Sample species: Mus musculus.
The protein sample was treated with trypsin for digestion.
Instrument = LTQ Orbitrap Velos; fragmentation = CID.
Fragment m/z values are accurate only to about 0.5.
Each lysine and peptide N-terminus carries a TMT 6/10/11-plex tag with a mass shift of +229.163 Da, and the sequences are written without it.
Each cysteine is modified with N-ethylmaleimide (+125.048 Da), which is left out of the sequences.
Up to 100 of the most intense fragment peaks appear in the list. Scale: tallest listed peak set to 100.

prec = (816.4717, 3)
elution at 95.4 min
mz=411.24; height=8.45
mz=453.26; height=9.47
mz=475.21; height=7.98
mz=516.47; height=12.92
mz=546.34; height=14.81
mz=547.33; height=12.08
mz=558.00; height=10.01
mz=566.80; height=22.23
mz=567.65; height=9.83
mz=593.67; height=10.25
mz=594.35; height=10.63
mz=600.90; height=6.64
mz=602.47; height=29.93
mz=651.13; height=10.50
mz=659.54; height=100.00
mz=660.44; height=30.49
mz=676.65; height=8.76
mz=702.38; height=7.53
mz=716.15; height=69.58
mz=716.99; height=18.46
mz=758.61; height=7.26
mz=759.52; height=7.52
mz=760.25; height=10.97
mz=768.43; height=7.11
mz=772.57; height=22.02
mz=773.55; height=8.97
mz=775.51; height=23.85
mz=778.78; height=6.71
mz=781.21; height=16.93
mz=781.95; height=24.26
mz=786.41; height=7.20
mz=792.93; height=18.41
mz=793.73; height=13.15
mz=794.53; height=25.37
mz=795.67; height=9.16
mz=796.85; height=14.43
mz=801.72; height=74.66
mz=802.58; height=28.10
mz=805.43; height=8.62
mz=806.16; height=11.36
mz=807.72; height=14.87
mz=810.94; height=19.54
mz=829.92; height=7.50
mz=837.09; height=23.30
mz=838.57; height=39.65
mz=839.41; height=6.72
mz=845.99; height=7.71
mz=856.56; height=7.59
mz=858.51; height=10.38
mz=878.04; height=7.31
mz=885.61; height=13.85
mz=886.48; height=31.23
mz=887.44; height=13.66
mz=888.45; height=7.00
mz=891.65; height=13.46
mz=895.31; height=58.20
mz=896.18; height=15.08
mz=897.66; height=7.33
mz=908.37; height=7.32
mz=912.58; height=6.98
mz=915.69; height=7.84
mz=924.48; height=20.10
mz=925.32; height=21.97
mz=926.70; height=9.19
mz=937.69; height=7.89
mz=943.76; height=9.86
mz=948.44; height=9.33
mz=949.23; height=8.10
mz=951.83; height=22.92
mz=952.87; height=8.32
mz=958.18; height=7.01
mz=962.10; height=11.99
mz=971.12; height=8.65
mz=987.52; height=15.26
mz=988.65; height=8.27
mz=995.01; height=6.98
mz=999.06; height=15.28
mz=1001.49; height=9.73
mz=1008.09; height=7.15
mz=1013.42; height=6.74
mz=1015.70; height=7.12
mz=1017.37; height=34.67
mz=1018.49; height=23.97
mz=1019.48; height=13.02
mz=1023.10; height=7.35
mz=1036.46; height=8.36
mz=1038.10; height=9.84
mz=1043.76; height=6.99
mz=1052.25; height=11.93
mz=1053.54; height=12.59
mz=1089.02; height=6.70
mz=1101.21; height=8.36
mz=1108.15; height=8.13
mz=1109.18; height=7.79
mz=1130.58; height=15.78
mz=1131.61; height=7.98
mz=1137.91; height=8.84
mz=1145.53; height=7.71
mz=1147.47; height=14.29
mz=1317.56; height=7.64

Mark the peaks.
b3++ 411.24, y4 475.21, b5++ 516.47, y5 546.34, b7++ 602.47, y6 or b8++ 659.54, b9++ 716.15, y7 or b10-H2O++ 772.57, b11++ 838.57, y8 886.48, y8 M+1 887.44, b12++ 895.31, b13++ 951.83, y9 1017.37, y9 M+1 1018.49, y10 1130.58, y10 M+1 1131.61

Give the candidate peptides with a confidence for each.
* KFSPLTANLMNLLAENGR | 99%

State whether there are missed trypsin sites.
1, on the C-terminal side of K1.